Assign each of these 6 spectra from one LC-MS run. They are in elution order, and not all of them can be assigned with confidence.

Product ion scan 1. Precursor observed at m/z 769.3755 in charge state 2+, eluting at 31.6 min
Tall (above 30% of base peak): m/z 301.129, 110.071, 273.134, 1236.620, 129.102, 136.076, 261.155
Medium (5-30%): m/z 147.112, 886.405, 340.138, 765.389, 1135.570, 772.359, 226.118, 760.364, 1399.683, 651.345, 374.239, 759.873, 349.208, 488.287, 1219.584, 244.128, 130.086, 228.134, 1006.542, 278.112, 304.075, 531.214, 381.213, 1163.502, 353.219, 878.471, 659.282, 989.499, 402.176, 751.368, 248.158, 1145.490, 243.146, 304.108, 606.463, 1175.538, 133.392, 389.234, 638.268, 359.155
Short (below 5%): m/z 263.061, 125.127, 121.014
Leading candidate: HYTEQLNYNLNK via the M+1 peak (99%)
Modifications: none
Explained intensity: 83%
Residues whose order the peaks leave open: none
Matched peaks:
- 147.11: y1
- 261.16: y2
- 374.24: y3
- 488.29: y4
- 651.35: y5
- 765.39: y6
- 878.47: y7
- 1135.57: y9
- 1236.62: y10
- 1399.68: y11
- 301.13: b2
- 402.18: b3
- 531.21: b4
- 659.28: b5
- 772.36: b6
- 886.41: b7
- 1163.50: b9
- 129.10: y1-18
- 130.09: y1-17
- 243.15: y2-18
- 244.13: y2-17
- 989.50: y8-17
- 1219.58: y10-17
- 1145.49: b9-18
- 273.13: a2
- 759.87: parent-18^2+
- 760.36: parent-17^2+
- 228.13: int. LN
- 278.11: int. NY
- 359.16: int. TEQ
- 110.07: Imm-H
- 136.08: Imm-Y

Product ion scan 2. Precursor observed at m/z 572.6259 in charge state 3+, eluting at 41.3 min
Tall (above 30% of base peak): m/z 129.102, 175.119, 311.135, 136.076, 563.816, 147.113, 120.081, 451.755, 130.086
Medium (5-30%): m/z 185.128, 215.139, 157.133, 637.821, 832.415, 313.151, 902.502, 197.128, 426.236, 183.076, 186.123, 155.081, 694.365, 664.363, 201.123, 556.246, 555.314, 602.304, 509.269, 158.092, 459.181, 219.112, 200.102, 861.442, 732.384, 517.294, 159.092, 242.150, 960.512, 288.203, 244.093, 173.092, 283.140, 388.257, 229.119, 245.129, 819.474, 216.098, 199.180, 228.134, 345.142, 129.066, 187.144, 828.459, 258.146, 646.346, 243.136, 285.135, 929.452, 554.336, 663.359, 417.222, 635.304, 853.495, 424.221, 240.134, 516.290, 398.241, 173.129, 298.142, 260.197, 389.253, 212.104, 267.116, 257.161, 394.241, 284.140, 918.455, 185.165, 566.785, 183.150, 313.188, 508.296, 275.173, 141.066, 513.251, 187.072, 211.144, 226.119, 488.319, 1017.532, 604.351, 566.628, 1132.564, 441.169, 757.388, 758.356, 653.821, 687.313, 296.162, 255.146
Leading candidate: not identified

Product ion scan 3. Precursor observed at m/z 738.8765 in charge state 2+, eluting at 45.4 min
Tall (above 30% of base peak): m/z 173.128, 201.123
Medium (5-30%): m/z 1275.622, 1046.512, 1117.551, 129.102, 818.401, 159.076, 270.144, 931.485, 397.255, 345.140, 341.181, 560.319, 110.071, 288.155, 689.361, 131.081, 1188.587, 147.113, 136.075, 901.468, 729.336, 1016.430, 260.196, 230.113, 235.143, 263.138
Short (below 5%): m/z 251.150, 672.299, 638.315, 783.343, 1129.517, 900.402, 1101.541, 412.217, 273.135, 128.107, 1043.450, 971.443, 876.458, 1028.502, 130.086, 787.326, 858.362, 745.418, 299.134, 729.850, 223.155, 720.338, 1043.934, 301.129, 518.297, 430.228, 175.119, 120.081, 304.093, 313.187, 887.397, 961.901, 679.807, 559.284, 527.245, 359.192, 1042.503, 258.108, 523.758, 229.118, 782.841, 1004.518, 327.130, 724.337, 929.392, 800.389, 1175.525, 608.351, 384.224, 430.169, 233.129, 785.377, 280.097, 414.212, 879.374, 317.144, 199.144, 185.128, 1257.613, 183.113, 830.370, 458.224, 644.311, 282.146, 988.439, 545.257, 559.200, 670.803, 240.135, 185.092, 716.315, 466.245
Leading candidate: SISAADIEEYHIK via the M+1 peak (99%)
Modifications: none
Explained intensity: 75%
Residues whose order the peaks leave open: S1-I2
Matched peaks:
- 147.11: y1
- 260.20: y2
- 397.26: y3
- 560.32: y4
- 689.36: y5
- 818.40: y6
- 931.49: y7
- 466.25: y7^2+
- 1046.51: y8
- 523.76: y8^2+
- 1117.55: y9
- 559.28: y9^2+
- 1188.59: y10
- 1275.62: y11
- 638.32: y11^2+
- 201.12: b2
- 288.16: b3
- 359.19: b4
- 430.23: b5
- 545.26: b6
- 129.10: y1-18
- 130.09: y1-17
- 800.39: y6-18
- 1028.50: y8-18
- 1257.61: y11-18
- 183.11: b2-18
- 270.14: b3-18
- 341.18: b4-18
- 412.22: b5-18
- 527.25: b6-18
- 173.13: a2
- 729.85: parent-17^2+
- 131.08: int. SA-28
- 159.08: int. SA
- 223.16: int. HI-28
- 229.12: int. DI
- 230.11: int. SAA
- 251.15: int. HI
- 258.11: int. AAD
- 273.14: int. YH-28
- 301.13: int. YH
- 345.14: int. SAAD
- 414.21: int. YHI
- 430.17: int. EYH
- 110.07: Imm-H
- 136.08: Imm-Y

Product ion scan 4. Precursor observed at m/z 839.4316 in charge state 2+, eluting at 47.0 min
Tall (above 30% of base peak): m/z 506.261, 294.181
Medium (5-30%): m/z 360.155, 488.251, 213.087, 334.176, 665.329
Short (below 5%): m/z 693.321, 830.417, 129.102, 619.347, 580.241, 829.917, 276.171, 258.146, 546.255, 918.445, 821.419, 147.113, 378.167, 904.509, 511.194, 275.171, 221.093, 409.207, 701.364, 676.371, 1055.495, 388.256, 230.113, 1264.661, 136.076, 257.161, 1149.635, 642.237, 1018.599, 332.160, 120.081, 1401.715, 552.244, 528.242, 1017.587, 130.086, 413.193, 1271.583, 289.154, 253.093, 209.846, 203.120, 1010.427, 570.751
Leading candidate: QFHDMLGTGSTLIQK via the M+2 peak (90%)
Modifications: none
Explained intensity: 15%
Residues whose order the peaks leave open: Q1-H3, D4-M5, G7-L12
Matched peaks:
- 147.11: y1
- 275.17: y2
- 388.26: y3
- 904.51: y9
- 1017.59: y10
- 413.19: b3
- 129.10: y1-18
- 130.09: y1-17
- 257.16: y2-18
- 258.15: y2-17
- 511.19: b4-17
- 642.24: b5-17
- 829.92: parent-17^2+
- 120.08: Imm-F
- 830.42: parent-17^2+ iso1
- 1018.60: y10 iso1

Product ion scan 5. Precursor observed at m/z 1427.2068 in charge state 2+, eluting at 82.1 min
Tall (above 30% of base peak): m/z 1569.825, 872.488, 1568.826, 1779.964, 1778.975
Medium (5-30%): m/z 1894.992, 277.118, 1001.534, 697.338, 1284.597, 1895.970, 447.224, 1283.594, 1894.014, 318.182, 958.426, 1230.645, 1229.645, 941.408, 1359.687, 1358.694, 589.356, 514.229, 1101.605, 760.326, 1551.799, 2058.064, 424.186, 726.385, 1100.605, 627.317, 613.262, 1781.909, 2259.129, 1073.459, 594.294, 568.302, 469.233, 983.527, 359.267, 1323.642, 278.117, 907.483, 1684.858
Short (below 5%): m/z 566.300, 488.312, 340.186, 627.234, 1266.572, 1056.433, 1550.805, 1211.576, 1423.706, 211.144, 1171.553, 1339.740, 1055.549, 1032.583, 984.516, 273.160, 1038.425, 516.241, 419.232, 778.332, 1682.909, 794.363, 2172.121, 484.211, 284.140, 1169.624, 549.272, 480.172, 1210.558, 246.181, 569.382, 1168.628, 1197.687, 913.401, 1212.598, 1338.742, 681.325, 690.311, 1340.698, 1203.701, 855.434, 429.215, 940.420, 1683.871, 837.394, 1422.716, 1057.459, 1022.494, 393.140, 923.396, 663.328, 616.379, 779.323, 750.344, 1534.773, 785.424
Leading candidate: GLFEFSNYDPIPIEEVEPWTEIVK via the M+2 peak (50%); or GLFEFSNYDPIPLEEVEPWTEIVK via the M+2 peak (50%)
Mass alone cannot separate the I and L versions.
Matched peaks, assuming the first:
- 246.18: y2
- 359.27: y3
- 488.31: y4
- 589.36: y5
- 872.49: y7
- 1001.53: y8
- 1100.61: y9
- 1229.65: y10
- 1358.69: y11
- 1568.83: y13
- 1778.98: y15
- 1894.01: y16
- 318.18: b3
- 447.22: b4
- 594.29: b5
- 681.33: b6
- 958.43: b8
- 1073.46: b9
- 1283.59: b11
- 983.53: y8-18
- 984.52: y8-17
- 1550.81: y13-18
- 1551.80: y13-17
- 429.22: b4-18
- 778.33: b7-17
- 940.42: b8-18
- 941.41: b8-17
- 1056.43: b9-17
- 1266.57: b11-17
- 419.23: a4
- 566.30: a5
- 340.19: int. PIE
- 393.14: int. NYD
- 424.19: int. FEF
- 469.23: int. PIEE
- 480.17: int. SNYD
- 514.23: int. EPWT
- 568.30: int. PIEEV
- 627.32: int. PWTEI
- 697.34: int. PIEEVE
- 726.39: int. PWTEIV
- 1101.61: y9 iso1
- 1230.65: y10 iso1
- 1284.60: b11 iso1
- 1359.69: y11 iso1
- 1569.83: y13 iso1
- 1779.96: y15 iso1

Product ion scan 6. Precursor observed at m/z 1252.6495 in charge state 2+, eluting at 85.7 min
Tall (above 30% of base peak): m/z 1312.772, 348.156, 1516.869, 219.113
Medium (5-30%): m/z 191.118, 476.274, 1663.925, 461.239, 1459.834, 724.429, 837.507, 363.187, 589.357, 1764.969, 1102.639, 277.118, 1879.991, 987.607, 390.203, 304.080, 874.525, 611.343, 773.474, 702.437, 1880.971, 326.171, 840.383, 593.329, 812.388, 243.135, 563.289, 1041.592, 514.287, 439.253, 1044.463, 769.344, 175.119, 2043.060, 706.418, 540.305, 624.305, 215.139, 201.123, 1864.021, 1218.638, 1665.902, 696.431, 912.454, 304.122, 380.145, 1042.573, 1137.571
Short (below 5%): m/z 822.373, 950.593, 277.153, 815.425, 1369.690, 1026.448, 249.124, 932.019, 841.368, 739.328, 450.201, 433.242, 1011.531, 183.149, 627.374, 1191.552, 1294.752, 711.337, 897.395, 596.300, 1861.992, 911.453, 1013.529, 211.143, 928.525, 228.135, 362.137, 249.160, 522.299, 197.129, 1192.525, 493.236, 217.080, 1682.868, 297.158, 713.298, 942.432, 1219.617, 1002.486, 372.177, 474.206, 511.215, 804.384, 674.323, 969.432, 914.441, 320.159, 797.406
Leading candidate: AFELYDTFGFPIDLTALILSEK via the M+1 peak (99%)
Modifications: none
Explained intensity: 71%
Residues whose order the peaks leave open: A1-F2, P11-I12, S20-K22
Matched peaks:
- 363.19: y3
- 476.27: y4
- 589.36: y5
- 702.44: y6
- 773.47: y7
- 874.53: y8
- 987.61: y9
- 1102.64: y10
- 1312.77: y12
- 1459.83: y13
- 1516.87: y14
- 1663.93: y15
- 1764.97: y16
- 1879.99: y17
- 2043.06: y18
- 219.11: b2
- 348.16: b3
- 461.24: b4
- 624.31: b5
- 739.33: b6
- 840.38: b7
- 1044.46: b9
- 1191.55: b10
- 1294.75: y12-18
- 1861.99: y17-18
- 1013.53: y18-17^2+
- 822.37: b7-18
- 969.43: b8-18
- 1026.45: b9-18
- 191.12: a2
- 320.16: a3
- 433.24: a4
- 711.34: a6
- 183.15: int. PI-28
- 197.13: int. LT-18
- 201.12: int. LS
- 211.14: int. PI
- 215.14: int. LT
- 217.08: int. DT
- 243.14: int. EL
- 249.12: int. TF
- 249.16: int. LY-28
- 277.12: int. FE
- 277.15: int. LY
- 326.17: int. PID
- 362.14: int. YDT-18
- 380.15: int. YDT
- 390.20: int. FEL
- 439.25: int. PIDL
- 540.31: int. PIDLT
- 611.34: int. PIDLTA

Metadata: Sample origin: Maribacter sp. MAR_2009_72. Conditions of this sample: strain: MAR_2009_72 (DSM 29384); material: cells; medium: HaHa_100V with 0.3 g/L casamino acids; treatment: galactose; dose: 2 g/L; time: harvest at OD600 0.25. Enzyme: trypsin. Fragmentation by HCD; spectra measured on Q Exactive HF.